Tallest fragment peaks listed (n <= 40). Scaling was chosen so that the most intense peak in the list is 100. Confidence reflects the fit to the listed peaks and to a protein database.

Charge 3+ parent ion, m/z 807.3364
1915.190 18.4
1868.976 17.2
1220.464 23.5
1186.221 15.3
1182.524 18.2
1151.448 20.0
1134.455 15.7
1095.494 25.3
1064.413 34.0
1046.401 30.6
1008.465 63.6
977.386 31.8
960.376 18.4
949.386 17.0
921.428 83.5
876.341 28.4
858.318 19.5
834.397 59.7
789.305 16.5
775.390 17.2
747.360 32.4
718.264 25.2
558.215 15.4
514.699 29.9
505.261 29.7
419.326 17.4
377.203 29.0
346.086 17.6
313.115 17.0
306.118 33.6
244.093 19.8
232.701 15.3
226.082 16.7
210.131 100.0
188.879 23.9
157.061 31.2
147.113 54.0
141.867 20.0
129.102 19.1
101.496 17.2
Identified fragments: 147.11 = y1, 377.20 = y3, 505.26 = y4, 747.36 = y6, 834.40 = y7, 921.43 = y8, 1008.47 = y9, 1095.49 = y10, 1182.52 = y11, 718.26 = b6, 789.31 = b7, 876.34 = b8, 977.39 = b9, 1064.41 = b10, 1151.45 = b11, 129.10 = y1-H2O, 858.32 = b8-H2O, 1046.40 = b10-H2O, 1220.46 = b12-H2O, 949.39 = a9, 346.09 = int DDD
Proposed peptide: (ac)-SDDDSRASTSSSSSSSSNQQTEK
Estimated confidence: 99%
Competing matches: none in contention
Theoretical neutral mass: 2418.9855 Da; Matched intensity: 60%; Species: Homo sapiens; Neutral mass: 2418.987 Da

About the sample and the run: Sample from Homo sapiens. Digest: trypsin. Fragmented using HCD.